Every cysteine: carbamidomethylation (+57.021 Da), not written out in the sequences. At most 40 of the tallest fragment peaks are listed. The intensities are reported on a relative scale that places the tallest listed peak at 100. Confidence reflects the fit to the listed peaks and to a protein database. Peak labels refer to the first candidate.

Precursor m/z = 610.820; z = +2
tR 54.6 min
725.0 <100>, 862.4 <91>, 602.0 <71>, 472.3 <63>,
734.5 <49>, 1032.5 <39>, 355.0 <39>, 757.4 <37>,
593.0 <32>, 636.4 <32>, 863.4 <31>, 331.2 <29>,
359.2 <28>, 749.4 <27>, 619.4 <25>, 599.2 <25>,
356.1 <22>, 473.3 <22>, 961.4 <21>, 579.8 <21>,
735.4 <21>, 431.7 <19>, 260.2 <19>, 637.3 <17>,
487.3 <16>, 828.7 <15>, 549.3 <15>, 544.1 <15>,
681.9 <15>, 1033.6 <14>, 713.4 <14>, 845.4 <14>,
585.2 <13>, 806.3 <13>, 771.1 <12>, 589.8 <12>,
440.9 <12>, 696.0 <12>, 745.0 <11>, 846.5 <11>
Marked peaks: {"y2": 260.2, "a4": 331.2, "b4": 359.2, "y7++": 431.7, "y4": 472.3, "y4 isotope": 473.3, "b5": 487.3, "precursor-H2O++": 602.0, "y5": 619.4, "y6": 734.5, "y6 isotope": 735.4, "b7": 749.4, "y7": 862.4, "y7 isotope": 863.4, "b9": 961.4, "y9": 1032.5, "y9 isotope": 1033.6}
Candidate: TSGIQDFPDLK [0.99]
Mods: none | Chemical formula: C54H85N13O19 | Monoisotopic mass: 1219.6085 Da | Backbone bonds with an ion: 6 of 10 | Neutral mass: 1219.625 Da

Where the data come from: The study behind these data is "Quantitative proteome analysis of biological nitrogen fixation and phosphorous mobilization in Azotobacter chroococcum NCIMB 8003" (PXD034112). Recorded for this sample: organism: Azotobacter chroococcum; strain: NCIMB 8003; material: cells. Enzyme used for proteolysis: trypsin. Data were collected with CID fragmentation on Orbitrap Fusion. Fragments were measured at unit resolution, so match them within 0.5 m/z.